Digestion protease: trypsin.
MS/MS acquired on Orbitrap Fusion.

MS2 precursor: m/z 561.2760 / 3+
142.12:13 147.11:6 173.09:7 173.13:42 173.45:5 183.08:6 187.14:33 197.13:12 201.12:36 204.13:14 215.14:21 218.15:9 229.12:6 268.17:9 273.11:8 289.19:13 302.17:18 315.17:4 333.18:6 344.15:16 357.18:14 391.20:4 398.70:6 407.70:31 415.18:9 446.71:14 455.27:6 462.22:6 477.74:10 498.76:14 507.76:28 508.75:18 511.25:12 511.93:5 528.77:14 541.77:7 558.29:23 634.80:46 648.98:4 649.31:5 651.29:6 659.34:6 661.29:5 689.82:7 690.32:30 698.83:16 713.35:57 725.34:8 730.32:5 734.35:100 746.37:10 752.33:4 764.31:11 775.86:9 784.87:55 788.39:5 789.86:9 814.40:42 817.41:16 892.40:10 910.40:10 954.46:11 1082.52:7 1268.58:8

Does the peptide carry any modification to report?
No, none to report.

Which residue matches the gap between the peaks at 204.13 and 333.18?
Observed difference: 129.05. Matching residue: glutamate (E). Residue mass: 129.04.

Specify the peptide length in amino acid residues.
Residue count: 17.

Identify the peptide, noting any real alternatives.
ITAQGEGAHASTPQEGK (prob. 99%)

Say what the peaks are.
147.11 = y(1), 173.09 = internal TA, 187.14 = a(2), 197.13 = b(2)-18, 204.13 = y(2), 215.14 = b(2), 268.17 = b(3)-18, 315.17 = y(3)-18, 333.18 = y(3), 357.18 = internal ASTP, 477.74 = y(9)^2, 541.77 = y(11)^2, 558.29 = y(5), 634.80 = y(13)^2, 659.34 = y(6), 689.82 = y(14)-18^2, 690.32 = y(14)-17^2, 698.83 = y(14)^2, 725.34 = y(15)-18^2, 734.35 = y(15)^2, 746.37 = y(7), 775.86 = y(16)-18^2, 784.87 = y(16)^2, 817.41 = y(8), 954.46 = y(9), 1082.52 = y(11), 1268.58 = y(13)